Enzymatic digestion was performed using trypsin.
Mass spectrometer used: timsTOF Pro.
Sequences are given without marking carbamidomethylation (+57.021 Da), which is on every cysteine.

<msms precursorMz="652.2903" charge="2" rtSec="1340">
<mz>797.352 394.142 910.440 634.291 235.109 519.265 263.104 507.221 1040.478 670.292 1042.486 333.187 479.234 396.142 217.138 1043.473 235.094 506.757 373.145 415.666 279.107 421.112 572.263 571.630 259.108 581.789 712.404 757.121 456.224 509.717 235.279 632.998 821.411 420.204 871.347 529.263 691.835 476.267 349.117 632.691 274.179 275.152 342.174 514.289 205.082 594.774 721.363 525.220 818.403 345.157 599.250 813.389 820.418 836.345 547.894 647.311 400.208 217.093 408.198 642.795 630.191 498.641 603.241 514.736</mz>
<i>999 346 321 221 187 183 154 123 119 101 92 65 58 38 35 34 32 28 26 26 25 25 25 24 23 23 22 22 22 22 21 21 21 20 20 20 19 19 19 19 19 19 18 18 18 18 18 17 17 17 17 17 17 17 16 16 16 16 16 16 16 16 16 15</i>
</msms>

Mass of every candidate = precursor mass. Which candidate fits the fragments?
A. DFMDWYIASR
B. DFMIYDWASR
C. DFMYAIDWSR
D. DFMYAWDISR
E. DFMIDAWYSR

B - DFMIYDWASR. The matched b and y ions number 5 for A, 10 for B, 4 for C, 4 for D and 6 for E.

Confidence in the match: 99%
Peak labels: a2 at 235.109, b2 at 263.104, y3 at 333.187, int(WAS) at 345.157, b3 at 394.142, a4 at 479.234, b4 at 507.221, y4 at 519.265, y9(2+) at 594.774, y5 at 634.291, b5 at 670.292, y6 at 797.352, y7 at 910.440